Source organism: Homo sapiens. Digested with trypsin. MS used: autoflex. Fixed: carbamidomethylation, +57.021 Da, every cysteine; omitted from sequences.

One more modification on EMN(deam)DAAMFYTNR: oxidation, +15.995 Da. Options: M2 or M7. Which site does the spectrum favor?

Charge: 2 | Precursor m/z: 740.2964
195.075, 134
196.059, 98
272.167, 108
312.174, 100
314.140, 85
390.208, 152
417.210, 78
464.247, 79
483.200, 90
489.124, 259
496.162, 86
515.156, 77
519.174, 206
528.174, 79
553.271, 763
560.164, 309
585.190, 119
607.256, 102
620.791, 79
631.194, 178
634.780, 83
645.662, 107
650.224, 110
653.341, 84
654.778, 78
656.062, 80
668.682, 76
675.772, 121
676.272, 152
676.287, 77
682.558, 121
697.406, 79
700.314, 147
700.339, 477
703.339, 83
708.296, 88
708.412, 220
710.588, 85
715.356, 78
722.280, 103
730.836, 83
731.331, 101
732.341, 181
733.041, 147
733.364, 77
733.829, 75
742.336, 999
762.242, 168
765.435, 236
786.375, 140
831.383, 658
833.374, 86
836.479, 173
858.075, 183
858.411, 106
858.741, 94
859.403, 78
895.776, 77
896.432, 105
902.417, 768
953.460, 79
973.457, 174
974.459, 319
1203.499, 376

There is a fit between y6 at 831.383, y7 at 902.417 and y10 at 1203.499 and M2, and none between y6 at 831.383, y7 at 902.417 and y10 at 1203.499 and M7. Result: site M2, EM(ox)N(deam)DAAMFYTNR.

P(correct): 0.98
Fragment matches: 390.208 y3 | 489.124 b4-H2O | 553.271 y4 | 560.164 b5-H2O | 631.194 b6-H2O | 675.772 y11++ | 676.272 y11++ M+1 | 700.339 y5 | 708.296 precursor-CH4SO++ | 762.242 b7-H2O | 831.383 y6 | 902.417 y7 | 973.457 y8 | 1203.499 y10